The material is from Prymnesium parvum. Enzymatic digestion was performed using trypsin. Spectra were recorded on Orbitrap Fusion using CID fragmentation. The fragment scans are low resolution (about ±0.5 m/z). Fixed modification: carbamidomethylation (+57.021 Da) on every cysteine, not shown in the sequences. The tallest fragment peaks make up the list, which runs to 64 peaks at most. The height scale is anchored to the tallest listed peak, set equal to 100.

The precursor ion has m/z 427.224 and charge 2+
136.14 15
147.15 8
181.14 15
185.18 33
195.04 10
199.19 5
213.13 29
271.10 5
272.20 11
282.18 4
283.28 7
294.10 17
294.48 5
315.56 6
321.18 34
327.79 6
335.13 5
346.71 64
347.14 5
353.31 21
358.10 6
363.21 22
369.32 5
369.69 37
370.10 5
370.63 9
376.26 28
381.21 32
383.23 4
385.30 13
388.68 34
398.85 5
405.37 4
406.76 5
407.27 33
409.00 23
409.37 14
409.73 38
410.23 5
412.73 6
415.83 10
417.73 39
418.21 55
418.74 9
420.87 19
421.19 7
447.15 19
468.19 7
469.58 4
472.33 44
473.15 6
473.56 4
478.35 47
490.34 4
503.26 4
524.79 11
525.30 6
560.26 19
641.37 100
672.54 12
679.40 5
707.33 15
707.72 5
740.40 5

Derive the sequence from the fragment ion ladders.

For the precursor at m/z 427.224 in charge state 2+, the neutral mass is 852.433 Da.

y series, C-terminal end first, starting from the mass of water plus a proton (19.018):
y1 147.15: +128.13 = K/Q
y2 294.10: +146.95 = F
y3 407.27: +113.17 = L/I
y4 478.35: +71.08 = A
y5 641.37: +163.02 = Y
Gap from the last y ion to MH+: 212.07 = a gap (could be D + P, or L/I + V, in either order)

The b series is read from the N-terminus and starts from a proton (1.007):
b2 213.13: +212.12 = a gap (could be D + P, or L/I + V, in either order)
b3 376.26: +163.13 = Y
b4 447.15: +70.89 = A
b5 560.26: +113.11 = L/I
b6 707.33: +147.07 = F
Beyond the last b ion, up to the whole peptide (MH+, less water): 128.10 = K/Q

Together the steps give [212.12]YALF(K/Q), with each open stretch written as its mass. L = Leu or Ile.

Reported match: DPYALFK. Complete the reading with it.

212.12 = DP (calculated 212.080)
The whole peptide comes to 852.438 Da, against 852.433 measured.

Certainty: confident
Assignments:
y5: 641.37
precursor-H2O²⁺: 418.21
y4: 478.35
y6²⁺: 369.69
y5²⁺: 321.18
a2: 185.18
y3: 407.27
b2: 213.13
b3: 376.26
b5: 560.26
b4: 447.15
y2: 294.10
Imm-Y: 136.14
b6: 707.33
b2-H2O: 195.04
y1: 147.15
b3-H2O: 358.10
a6: 679.40